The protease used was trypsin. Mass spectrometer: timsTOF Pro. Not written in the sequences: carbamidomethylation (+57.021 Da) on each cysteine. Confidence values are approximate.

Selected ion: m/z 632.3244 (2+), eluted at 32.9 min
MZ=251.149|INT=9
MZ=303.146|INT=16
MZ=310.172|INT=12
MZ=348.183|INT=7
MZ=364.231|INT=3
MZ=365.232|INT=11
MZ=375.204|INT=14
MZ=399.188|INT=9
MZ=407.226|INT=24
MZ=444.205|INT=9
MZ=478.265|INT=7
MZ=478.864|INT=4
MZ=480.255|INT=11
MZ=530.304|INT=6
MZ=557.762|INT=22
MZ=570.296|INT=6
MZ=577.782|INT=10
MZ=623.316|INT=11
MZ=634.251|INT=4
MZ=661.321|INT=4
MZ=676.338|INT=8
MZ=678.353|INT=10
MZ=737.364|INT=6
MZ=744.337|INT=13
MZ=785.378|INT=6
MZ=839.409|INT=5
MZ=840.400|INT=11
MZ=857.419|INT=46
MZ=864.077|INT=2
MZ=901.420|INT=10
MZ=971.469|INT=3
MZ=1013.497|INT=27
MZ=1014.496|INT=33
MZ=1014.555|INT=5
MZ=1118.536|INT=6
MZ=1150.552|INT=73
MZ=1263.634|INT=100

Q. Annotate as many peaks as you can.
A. precursor+ = 1263.634 | y9+ = 1150.552 | b7+ = 857.419 | y8+ iso1 = 1014.496 | y8+ = 1013.497 | y3+ = 407.226 | y2+ = 310.172 | b7-NH3+ = 840.400 | precursor-H2O++ = 623.316 | b2+ = 251.149 | int(LDNT) = 444.205 | b6-H2O+ = 676.338 | y4+ = 570.296 | y6+ = 785.378 | b7-H2O+ = 839.409 | b3+ = 364.231

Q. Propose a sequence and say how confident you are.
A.
1. IHLDNTYPYK | 99%

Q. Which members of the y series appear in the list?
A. y2, y3, y4, y6, y8 and y9.

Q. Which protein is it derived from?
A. Uncharacterized protein (SAMN05444388_10328, A0A1M5KDT6), residues 377 to 386.

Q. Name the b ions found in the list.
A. b2, b3 and b7.

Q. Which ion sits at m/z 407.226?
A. The m/z 407.226 peak is y3+, meaning the last 3 residues (PYK), charge 1+.